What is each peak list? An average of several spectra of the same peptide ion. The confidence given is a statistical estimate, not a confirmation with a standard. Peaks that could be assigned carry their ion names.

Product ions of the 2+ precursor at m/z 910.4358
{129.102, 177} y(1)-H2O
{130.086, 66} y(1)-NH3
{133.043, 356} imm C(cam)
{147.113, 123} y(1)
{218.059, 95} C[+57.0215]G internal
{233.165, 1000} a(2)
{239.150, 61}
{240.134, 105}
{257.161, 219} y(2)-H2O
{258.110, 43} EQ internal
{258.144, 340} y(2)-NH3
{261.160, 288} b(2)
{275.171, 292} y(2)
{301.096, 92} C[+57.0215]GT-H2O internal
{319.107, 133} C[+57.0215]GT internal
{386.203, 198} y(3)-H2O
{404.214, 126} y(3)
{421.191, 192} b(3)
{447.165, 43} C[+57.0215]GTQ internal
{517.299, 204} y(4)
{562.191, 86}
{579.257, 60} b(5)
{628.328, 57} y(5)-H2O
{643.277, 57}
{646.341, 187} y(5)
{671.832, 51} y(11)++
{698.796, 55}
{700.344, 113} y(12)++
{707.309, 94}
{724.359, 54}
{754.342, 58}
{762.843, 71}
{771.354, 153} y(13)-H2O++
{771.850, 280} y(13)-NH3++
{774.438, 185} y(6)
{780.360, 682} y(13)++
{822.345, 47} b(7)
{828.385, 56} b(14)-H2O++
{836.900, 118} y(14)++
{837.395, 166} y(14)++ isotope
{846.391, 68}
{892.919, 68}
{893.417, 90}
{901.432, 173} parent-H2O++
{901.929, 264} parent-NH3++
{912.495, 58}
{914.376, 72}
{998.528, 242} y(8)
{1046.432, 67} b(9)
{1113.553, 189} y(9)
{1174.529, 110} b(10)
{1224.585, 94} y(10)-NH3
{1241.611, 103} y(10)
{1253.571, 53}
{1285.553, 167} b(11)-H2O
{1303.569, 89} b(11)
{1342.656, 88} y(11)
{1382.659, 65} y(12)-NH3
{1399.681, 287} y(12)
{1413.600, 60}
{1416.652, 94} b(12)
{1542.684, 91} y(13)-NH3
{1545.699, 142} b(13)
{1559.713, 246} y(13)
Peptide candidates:
#1 FIC[+57.0215]GTQDSHKELEQK, probability 99%
Modified residues: carbamidomethylation on C3; Matched intensity: 89%; Protein match: 2-amino-3-ketobutyrate coenzyme A ligase (kbl, P0AB77); Order taken from the database: S8-H9

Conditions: Sample organism: Escherichia coli. Note that fragmentation was by HCD.